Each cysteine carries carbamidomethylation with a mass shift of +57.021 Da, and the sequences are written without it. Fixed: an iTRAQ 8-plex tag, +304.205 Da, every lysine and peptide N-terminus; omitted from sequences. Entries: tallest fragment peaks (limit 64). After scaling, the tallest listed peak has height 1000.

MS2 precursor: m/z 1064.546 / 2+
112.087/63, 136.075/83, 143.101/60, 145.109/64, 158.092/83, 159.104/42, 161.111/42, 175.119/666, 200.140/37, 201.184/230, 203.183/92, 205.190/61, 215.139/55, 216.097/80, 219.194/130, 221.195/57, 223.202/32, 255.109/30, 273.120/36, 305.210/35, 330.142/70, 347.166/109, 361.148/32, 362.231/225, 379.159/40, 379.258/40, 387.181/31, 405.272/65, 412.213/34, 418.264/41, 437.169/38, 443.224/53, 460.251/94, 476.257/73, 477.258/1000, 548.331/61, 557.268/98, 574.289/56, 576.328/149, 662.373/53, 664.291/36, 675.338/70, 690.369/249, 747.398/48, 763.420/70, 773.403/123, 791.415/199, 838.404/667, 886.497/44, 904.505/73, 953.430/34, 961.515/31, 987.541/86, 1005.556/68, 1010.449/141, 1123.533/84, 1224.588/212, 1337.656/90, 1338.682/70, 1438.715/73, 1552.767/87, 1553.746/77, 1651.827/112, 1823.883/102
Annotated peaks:
175.119,y_1
347.166,y_3
460.251,y_4
574.289,y_5
675.338,y_6
838.404,y_7
953.430,y_8
1010.449,y_9
1123.533,y_10
1224.588,y_11
1337.656,y_12
1438.715,y_13
1552.767,y_14
1651.827,y_15
362.231,b_1
477.258,b_2
576.328,b_3
690.369,b_4
791.415,b_5
904.505,b_6
1005.556,b_7
158.092,y_1-NH3
273.120,y_2-NH3
330.142,y_3-NH3
443.224,y_4-NH3
557.268,y_5-NH3
773.403,b_5-H2O
886.497,b_6-H2O
987.541,b_7-H2O
548.331,a_3
662.373,a_4
763.420,a_5
215.139,int TI
216.097,int NT
361.148,int YTN-H2O
379.159,int YTN
437.169,int GDYT
112.087,imm(R-NH3)
136.075,imm(Y)
305.210,whole tag
Proposed peptides:
#1 GDVNTITIGDYTNIGDR | 0.99
Modifications: only the fixed ones
Elemental formula: C83[13C]7H146N25[15N]O33
Theoretical neutral mass: 2127.0751 Da
Share of listed intensity explained: 79%
Organism: Phaeodactylum tricornutum
Order not fixed by the main ion series: G15-D16

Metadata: Species of origin: Phaeodactylum tricornutum. The sample: material: cells. Digestion protease: trypsin. The instrument used was LTQ Orbitrap Velos.